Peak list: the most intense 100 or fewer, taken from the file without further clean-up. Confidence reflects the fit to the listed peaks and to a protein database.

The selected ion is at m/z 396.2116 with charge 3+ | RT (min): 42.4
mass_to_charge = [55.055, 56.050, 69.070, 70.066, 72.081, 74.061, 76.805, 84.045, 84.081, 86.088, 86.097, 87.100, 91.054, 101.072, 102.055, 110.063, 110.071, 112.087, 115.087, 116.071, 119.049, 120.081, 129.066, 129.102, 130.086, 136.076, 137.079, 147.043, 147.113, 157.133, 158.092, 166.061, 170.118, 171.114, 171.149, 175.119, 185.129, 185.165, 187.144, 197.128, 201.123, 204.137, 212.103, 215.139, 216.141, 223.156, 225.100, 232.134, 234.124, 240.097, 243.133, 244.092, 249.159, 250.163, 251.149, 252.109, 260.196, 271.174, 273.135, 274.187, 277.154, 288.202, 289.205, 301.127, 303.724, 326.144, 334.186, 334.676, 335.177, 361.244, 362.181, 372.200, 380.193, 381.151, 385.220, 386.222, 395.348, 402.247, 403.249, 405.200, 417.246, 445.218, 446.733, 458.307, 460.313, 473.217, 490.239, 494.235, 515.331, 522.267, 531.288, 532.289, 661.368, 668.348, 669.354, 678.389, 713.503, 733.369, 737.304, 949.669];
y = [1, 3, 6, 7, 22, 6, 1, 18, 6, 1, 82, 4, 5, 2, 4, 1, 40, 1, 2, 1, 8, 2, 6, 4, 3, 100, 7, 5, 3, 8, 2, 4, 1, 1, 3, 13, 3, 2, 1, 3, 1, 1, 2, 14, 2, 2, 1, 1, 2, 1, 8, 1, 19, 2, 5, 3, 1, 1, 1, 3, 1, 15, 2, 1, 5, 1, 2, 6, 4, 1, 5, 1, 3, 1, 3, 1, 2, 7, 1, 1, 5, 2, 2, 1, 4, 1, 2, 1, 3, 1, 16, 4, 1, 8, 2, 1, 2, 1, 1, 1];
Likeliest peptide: YIEIHNEIR
Match confidence: very high
Chemical formula: C53H83N15O16; Explained intensity: 68%; Backbone bonds with an ion: 6 of 8; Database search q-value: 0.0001; Source protein: GntR family (MngR) (FTRO_0060680, A0A3F3H4G2); Taxon: Fructobacillus tropaeoli; Measured neutral mass: 1185.613 Da
Assigned peaks: y1+ = 175.119; y2+ = 288.202; y3+ = 417.246; y4+ = 531.288; y5+ = 668.348; y5++ = 334.676; b2+ = 277.154; y1-NH3+ = 158.092; y2-NH3+ = 271.174; y7-H2O++ = 446.733; a2+ = 249.159; int(IE-CO) = 215.139; int(IH-CO) = 223.156; int(IE) = 243.133; int(NE) = 244.092; int(IH) = 251.149; int(HN) = 252.109; int(EIH-H2O) = 362.181; int(EIH) = 380.193; int(HNE) = 381.151; int(EIHN) = 494.235; imm(E-H2O) = 84.045; imm(L/I) = 86.097; imm(E) = 102.055; imm(H) = 110.071; imm(R-NH3) = 112.087; imm(Y) = 136.076; imm(L/I) iso1 = 87.100; imm(Y) iso1 = 137.079; int(IE-CO) iso1 = 216.141; a2+ iso1 = 250.163; y2+ iso1 = 289.205; y5++ iso1 = 335.177; y4+ iso1 = 532.289; y5+ iso1 = 669.354

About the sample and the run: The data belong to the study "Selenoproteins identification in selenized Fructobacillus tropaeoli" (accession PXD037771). The specimen is from Fructobacillus tropaeoli. Experimental condition: strain: CRL 2034; material: cell-free extract; medium: MRSf; time: 24 h growth; extract: size-exclusion chromatography selenium peak fraction, trypsin digest. Protease used: trypsin. The spectra come from Q Exactive HF, and fragmentation was by HCD.